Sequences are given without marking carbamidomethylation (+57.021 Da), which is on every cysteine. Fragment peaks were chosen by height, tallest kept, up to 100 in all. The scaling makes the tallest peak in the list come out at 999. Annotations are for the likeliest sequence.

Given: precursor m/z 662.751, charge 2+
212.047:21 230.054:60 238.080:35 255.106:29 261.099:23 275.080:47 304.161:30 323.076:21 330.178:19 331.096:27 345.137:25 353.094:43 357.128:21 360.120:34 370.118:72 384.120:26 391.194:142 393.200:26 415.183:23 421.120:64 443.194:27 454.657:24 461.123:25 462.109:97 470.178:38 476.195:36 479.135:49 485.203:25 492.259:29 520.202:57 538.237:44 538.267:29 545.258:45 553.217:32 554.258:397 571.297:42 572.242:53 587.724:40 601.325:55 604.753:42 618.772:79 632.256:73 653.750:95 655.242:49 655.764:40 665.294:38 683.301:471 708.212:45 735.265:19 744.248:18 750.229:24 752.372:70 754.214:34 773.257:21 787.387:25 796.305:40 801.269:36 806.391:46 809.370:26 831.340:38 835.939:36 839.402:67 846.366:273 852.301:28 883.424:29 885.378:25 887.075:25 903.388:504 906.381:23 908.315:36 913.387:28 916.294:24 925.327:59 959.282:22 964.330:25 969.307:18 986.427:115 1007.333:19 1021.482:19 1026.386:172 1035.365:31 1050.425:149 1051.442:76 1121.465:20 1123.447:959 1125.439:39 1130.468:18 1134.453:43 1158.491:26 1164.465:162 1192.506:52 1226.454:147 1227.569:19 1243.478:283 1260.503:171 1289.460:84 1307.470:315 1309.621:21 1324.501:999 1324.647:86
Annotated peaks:
| m/z | ion |
|---|---|
| 304.161 | y2 +ER |
| 391.194 | y3 +S |
| 554.258 | y4 +Y |
| 683.301 | y5 +E |
| 846.366 | y6 +Y |
| 903.388 | y7 +G |
| 1050.425 | y8 +M(+15.99) |
| 1164.465 | y9 +N |
| 275.080 | b2 +CN |
| 479.135 | b4 +M(+15.99)G |
| 665.294 | y5-H2O |
| 885.378 | y7-H2O |
| 443.194 | y7-H2O++ |
| 986.427 | y8-CH4SO |
| 461.123 | b4-H2O |
| 462.109 | b4-NH3 |
| 754.214 | b6-NH3 |
| 916.294 | b7-H2O |
| 653.750 | p-H2O++ |
| 1324.501 | p |
Possible identities:
#1 CNM(+15.99)GYEYSER: almost certain
Modified residues: oxidation on M3; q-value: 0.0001; From protein: Complement factor H (CFH, P08603); Species: Homo sapiens

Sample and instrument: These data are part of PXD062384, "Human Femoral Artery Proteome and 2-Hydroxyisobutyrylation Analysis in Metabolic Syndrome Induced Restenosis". The sample comes from Homo sapiens. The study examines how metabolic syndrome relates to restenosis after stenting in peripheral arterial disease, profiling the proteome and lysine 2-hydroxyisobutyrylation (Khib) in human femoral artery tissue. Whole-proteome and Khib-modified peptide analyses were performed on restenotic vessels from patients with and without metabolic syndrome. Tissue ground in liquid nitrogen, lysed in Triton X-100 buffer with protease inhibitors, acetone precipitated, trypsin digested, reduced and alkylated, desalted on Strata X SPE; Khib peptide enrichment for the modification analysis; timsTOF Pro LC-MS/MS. Proteolysis was carried out with trypsin. Which instrument? timsTOF Pro. Multiply charged fragments may be listed at their singly charged m/z, since the data were charge-deconvoluted.